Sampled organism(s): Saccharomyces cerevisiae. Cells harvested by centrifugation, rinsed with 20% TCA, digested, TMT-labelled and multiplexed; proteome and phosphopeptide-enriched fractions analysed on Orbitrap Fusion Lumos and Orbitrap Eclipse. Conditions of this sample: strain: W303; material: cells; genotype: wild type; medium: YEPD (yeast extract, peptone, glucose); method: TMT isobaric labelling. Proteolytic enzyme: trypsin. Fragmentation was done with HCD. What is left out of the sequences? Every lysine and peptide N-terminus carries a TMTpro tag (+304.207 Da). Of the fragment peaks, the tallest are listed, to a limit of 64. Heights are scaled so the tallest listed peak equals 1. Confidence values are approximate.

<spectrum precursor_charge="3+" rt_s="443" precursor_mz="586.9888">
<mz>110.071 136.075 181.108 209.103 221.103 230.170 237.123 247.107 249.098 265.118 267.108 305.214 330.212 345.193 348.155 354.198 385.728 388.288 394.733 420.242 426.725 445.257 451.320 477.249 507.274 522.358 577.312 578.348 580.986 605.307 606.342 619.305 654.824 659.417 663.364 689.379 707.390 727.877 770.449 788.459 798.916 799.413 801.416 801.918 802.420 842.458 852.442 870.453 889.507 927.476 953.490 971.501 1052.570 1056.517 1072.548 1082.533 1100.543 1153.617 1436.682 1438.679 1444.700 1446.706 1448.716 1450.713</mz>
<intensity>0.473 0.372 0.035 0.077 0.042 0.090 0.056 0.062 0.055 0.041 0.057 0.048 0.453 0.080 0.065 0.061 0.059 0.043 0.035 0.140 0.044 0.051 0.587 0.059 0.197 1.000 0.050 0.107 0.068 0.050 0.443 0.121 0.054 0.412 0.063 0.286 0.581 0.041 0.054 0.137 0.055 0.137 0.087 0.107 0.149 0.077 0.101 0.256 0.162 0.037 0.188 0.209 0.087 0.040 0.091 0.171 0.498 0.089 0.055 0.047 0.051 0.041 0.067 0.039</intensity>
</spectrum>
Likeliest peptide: DSVTYTEHAK
Probability correct: 0.99
Monoisotopic mass: 1757.9445 Da | Protein match: Histone H4 (HHF1, P02309) | Position in protein: 69-78 | Measured neutral mass: 1757.945 Da | Residues whose order the peaks leave open: none
Peak identities: 110.071 imm. H; 136.075 imm. Y; 181.108 internal HA-CO; 209.103 internal HA; 237.123 internal TY-CO; 247.107 internal TY-H2O; 249.098 internal EH-H2O; 265.118 internal TY; 267.108 internal EH; 305.214 cleaved tag; 330.212 y3^2; 385.728 y4-H2O^2; 394.733 y4^2; 420.242 b1; 445.257 y5^2; 451.320 y1; 507.274 b2; 522.358 y2; 577.312 y7^2; 578.348 a3; 580.986 p-H2O^3; 606.342 b3; 619.305 b8^2; 654.824 b9^2; 659.417 y3; 689.379 b4-H2O; 707.390 b4; 770.449 y4-H2O; 788.459 y4; 842.458 a5; 852.442 b5-H2O; 870.453 b5; 889.507 y5; 953.490 b6-H2O; 971.501 b6; 1052.570 y6; 1072.548 a7; 1082.533 b7-H2O; 1100.543 b7; 1153.617 y7